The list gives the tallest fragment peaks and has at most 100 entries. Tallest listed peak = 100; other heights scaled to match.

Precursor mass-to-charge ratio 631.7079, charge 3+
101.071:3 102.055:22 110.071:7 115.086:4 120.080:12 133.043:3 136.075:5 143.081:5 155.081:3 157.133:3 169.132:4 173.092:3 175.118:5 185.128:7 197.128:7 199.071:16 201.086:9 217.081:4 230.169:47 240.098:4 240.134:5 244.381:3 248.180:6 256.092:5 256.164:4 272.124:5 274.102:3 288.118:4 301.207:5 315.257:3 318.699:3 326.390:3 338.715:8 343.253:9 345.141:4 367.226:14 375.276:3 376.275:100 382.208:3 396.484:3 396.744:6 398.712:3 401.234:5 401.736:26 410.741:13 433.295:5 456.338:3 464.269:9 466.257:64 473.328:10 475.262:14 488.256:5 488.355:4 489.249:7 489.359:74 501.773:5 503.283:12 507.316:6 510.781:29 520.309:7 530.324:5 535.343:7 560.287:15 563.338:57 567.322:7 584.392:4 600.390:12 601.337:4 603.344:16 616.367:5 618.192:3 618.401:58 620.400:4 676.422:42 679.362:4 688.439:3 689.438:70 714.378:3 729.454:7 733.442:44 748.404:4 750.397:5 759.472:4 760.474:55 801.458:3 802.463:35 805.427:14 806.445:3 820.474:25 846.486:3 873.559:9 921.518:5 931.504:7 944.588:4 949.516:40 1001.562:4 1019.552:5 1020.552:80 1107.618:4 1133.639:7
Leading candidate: (tmt)-AYVLGSEALAAELK(tmt) - 99%
Monoisotopic mass: 1892.1025 Da; Intensity explained: 66%; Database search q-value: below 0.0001; Protein match: Glycerol-3-phosphate phosphatase (PGP, A0ABI7WIH8); Location: 122-135; Measured neutral mass: 1892.102 Da; Order taken from the database: none
Interpreted peaks: y1 (376.275), b8 (1020.552), y2 (489.359), y4 (689.438), y3 (618.401), b3 (563.338), y5 (760.474), cleaved tag (230.169), b5 (733.442), b4 (676.422), b7 (949.516), b6-H2O (802.463), b6 (820.474), imm. E (102.055), int(SE-H2O) (199.071), y3-H2O (600.390), b2 (464.269), int(EA) (201.086), y6 (873.559), b9 (1133.639), int(AL) (185.128), a3 (535.343), b7-H2O (931.504), int(AA) (143.081), b1 (301.207), int(AAE) (272.124), a7 (921.518), int(GSE-H2O) (256.092), imm. Y (136.075), int(SEA) (288.118), y7 (944.588), int(AA-CO) (115.086), int(SE) (217.081), int(ALA) (256.164), int(GSEA) (345.141), int(EA-CO) (173.092), int(AL-CO) (157.133), int(GSE) (274.102)

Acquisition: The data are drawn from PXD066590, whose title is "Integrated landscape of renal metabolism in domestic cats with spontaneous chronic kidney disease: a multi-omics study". The biological source of the sample is Felis catus. Conditions of this sample: material: kidney cortex. Digestion of the proteins employed trypsin. Source instrument: Orbitrap Fusion Lumos.